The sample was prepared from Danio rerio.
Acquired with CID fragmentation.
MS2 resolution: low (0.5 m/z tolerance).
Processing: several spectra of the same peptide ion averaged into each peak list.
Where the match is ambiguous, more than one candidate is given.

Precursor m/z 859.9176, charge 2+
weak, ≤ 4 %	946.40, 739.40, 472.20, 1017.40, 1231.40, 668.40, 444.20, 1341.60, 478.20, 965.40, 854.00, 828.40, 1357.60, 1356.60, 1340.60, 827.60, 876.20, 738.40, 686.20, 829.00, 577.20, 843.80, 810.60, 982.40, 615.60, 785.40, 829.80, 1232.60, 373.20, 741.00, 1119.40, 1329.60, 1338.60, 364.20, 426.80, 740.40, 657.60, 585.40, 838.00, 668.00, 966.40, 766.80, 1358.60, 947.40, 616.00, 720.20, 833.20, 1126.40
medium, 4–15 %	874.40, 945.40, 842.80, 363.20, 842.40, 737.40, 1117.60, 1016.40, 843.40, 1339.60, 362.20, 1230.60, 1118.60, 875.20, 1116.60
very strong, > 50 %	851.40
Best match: QNFVLTAAHC[+57.0215]VDTSR
Assignment confidence: 99%
PTMs: carbamidomethylation on C10
Bond coverage: 9 of 14
Ion assignments: 362.20 -> a3; 363.20 -> y3; 364.20 -> y3+i; 373.20 -> b3-NH3; 472.20 -> b4-NH3; 478.20 -> y4; 577.20 -> y5; 737.40 -> y6; 738.40 -> y6+i; 828.40 -> b8-NH3; 851.40 -> p-H2O^2; 874.40 -> y7; 945.40 -> y8; 946.40 -> y8+i; 965.40 -> b9-NH3; 966.40 -> b9-NH3+i; 982.40 -> b9; 1016.40 -> y9; 1017.40 -> y9+i; 1117.60 -> y10; 1118.60 -> y10+i; 1230.60 -> y11; 1231.40 -> y11+i; 1338.60 -> b12-H2O; 1339.60 -> b12-NH3; 1340.60 -> b12-NH3+i; 1356.60 -> b12; 1357.60 -> b12+i